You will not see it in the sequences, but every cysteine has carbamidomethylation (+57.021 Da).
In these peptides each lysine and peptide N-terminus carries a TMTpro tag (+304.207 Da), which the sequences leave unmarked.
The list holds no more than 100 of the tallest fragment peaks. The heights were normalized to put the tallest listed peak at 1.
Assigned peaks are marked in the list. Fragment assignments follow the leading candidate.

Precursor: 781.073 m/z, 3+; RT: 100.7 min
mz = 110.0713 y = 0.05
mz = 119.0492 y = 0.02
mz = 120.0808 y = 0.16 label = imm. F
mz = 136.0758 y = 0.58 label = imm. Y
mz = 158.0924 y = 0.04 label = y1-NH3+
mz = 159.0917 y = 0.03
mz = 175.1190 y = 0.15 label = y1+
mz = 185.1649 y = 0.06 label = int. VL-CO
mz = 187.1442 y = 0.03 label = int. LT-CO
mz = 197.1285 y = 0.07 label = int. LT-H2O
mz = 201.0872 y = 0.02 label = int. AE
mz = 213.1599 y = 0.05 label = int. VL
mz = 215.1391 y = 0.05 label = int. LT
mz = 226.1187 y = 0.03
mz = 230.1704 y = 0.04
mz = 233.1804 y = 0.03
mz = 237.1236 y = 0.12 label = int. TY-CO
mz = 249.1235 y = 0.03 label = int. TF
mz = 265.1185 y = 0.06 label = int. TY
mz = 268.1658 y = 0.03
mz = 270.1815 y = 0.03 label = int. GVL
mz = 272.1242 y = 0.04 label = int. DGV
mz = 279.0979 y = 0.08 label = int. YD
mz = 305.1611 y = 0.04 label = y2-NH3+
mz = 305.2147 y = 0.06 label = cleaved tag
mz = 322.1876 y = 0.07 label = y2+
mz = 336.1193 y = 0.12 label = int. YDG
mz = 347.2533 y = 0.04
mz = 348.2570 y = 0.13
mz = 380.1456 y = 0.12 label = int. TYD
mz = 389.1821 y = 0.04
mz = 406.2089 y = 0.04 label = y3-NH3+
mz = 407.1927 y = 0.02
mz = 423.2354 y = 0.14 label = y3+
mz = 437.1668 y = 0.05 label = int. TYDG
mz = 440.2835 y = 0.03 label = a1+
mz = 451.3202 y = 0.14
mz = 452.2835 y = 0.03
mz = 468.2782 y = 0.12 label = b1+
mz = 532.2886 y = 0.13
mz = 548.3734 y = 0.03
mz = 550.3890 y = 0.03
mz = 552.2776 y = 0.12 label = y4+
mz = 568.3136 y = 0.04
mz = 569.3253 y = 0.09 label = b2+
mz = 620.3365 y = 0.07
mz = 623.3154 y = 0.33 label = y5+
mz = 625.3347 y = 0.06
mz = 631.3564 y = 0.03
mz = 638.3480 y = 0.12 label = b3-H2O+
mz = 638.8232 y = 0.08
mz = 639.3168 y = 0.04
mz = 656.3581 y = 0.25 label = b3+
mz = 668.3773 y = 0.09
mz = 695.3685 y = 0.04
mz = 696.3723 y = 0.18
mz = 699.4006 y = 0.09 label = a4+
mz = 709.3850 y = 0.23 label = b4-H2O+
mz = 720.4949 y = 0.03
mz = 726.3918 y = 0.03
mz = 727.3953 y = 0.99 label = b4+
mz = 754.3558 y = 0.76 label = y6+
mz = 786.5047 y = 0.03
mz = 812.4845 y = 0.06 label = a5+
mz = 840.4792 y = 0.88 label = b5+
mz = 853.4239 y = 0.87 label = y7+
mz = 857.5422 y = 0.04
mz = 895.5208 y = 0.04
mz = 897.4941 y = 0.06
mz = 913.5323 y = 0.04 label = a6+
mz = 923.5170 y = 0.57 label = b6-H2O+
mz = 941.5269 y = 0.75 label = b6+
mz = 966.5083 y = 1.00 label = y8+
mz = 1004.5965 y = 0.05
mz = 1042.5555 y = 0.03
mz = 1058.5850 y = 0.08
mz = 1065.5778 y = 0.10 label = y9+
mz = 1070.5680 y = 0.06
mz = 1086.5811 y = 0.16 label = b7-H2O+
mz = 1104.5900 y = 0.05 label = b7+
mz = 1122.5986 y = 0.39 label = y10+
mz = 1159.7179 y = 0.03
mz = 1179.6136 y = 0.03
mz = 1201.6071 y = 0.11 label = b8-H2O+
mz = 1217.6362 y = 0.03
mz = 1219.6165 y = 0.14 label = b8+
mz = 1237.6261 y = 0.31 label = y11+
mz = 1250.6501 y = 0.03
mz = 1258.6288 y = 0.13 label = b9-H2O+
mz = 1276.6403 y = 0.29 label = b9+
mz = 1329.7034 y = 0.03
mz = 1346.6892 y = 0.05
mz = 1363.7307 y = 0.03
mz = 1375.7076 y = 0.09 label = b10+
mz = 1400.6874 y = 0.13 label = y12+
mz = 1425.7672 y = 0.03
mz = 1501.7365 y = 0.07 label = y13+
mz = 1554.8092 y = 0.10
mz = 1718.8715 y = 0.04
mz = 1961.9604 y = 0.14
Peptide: YTSALTYDGVLVMAETFR
Match confidence: high
Runners-up: nothing close
Calculated mass: 2340.1996 Da; Share of listed intensity explained: 83%; Cleavages seen: 17 of 17; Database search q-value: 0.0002; Protein: Glutamate receptor 4 (Gria4, P19493); Residues: 296-313

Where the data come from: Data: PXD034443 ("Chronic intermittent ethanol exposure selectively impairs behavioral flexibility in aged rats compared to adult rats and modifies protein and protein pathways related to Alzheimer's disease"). The biological material was derived from Rattus norvegicus. Sample details: material: hippocampus; time: aged (70 weeks old at start); tmt mix: ethanol gavage and water gavage rats; fraction: 7. Digestion protease: trypsin. The instrument used was Q Exactive HF.